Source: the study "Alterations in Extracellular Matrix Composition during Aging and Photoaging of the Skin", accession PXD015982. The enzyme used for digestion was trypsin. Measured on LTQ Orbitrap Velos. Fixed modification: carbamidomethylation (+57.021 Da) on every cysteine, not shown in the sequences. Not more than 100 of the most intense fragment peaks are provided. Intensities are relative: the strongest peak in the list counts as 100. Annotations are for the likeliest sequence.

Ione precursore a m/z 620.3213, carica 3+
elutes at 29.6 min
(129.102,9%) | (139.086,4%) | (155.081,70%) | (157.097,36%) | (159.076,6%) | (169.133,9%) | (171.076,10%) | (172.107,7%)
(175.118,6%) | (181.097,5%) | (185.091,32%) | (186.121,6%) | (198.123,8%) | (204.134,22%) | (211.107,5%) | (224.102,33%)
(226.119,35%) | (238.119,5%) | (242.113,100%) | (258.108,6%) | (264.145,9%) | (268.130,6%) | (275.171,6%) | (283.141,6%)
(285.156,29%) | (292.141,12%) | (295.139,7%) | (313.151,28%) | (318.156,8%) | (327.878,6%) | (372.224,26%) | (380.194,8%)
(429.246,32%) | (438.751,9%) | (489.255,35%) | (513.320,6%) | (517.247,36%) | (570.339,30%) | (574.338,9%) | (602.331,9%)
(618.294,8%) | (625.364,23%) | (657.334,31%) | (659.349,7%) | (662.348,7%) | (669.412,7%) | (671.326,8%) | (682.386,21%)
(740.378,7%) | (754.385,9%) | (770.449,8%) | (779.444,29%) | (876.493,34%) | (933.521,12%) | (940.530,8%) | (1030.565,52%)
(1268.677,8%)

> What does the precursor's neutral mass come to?
It is 1857.942 Da, since (m/z − 1.00728) × 3 gives that value.

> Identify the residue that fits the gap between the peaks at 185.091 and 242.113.
That is a gap of 57.022, so it matches glycine (G) (residue mass 57.021).

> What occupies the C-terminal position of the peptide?
Lysine, symbol K.

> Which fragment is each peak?
| m/z | ion |
|---|---|
| 129.102 | y1-H2O |
| 155.081 | PG internal |
| 157.097 | a2 |
| 185.091 | b2 |
| 186.121 | y2-H2O |
| 204.134 | y2 |
| 224.102 | b3-H2O |
| 226.119 | PGA internal |
| 242.113 | b3 |
| 275.171 | y3 |
| 283.141 | GAPG internal |
| 285.156 | a4 |
| 292.141 | PGH internal |
| 295.139 | b4-H2O |
| 313.151 | b4 |
| 372.224 | y4 |
| 380.194 | PGAPG internal |
| 429.246 | y5 |
| 438.751 | y10++ |
| 625.364 | y7 |
| 682.386 | y8 |
| 779.444 | y9 |
| 876.493 | y10 |
| 933.521 | y11 |
| 1030.565 | y12 |

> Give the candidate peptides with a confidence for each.
SPGAPGAPGHPGPPGPVGPAGK
Estimated confidence: 0.99